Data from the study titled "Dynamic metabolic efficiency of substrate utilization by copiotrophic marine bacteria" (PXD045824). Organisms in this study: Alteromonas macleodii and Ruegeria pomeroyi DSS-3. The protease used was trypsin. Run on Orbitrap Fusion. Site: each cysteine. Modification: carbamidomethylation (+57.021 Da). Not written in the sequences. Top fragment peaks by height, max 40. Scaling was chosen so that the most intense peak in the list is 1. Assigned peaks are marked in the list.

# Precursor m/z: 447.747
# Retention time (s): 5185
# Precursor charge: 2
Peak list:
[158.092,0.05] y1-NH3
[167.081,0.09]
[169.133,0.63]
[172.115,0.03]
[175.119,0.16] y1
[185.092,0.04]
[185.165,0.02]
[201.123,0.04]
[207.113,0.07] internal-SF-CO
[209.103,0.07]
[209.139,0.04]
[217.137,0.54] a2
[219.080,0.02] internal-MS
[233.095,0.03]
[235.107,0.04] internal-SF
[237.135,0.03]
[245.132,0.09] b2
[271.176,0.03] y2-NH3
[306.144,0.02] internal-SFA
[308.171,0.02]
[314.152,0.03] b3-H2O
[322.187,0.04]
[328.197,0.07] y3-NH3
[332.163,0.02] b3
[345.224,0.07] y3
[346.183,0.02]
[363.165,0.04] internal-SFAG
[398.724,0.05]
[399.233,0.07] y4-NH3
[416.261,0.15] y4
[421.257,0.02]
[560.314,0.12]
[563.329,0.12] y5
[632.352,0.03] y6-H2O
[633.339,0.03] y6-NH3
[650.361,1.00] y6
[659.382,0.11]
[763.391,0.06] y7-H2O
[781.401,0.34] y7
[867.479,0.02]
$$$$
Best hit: IMSFAGLR
Estimated probability: 0.99
Alternative assignments: none
Mods: none
Explained intensity: 68%
Cleavages seen: 6 of 7
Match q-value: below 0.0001
From protein: Oligoendopeptidase F (pepF, Q5LTK1)
Taxon: Ruegeria pomeroyi
Precursor neutral mass: 893.479 Da
Stretches of unproven order: G6-L7